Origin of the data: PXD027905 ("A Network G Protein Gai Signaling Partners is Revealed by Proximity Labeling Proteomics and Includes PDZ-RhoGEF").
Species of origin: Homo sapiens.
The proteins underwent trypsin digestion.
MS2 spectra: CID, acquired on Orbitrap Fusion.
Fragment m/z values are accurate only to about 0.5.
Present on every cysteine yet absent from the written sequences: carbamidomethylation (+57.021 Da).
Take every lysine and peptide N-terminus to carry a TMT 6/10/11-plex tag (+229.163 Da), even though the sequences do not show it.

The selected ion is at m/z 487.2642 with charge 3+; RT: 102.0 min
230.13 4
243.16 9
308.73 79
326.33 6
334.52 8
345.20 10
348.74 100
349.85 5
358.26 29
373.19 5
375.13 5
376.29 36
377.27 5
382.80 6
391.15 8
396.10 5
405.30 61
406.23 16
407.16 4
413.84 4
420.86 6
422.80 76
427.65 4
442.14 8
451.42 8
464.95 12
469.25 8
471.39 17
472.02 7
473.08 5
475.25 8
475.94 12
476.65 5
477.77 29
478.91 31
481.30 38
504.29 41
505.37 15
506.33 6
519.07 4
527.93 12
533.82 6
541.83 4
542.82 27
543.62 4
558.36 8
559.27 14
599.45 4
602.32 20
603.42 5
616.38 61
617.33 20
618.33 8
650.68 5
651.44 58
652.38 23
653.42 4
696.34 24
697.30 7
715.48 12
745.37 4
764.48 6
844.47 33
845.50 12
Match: SPGMLEPLGSSR
How sure: near certain
Modified residues: only the fixed ones
Chemical formula: C59[13C]4H107N16[15N]O20S
Monoisotopic mass: 1458.7704 Da
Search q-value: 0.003
Organism: Homo sapiens
Neutral mass: 1458.771 Da
What each peak is: y(6)++ (308.73), b(5)++ (358.26), y(7)++ (373.19), y(4)+ (406.23), y(4)+ iso1 (407.16), b(6)++ (422.80), b(3)+ or b(7)++ (471.39), precursor-H2O+++ (481.30), b(8)++ (527.93), b(4)+ (602.32), b(4)+ iso1 (603.42), y(6)+ (616.38), y(6)+ iso1 (617.33), b(5)+ (715.48), y(7)+ (745.37), b(6)+ (844.47), b(6)+ iso1 (845.50)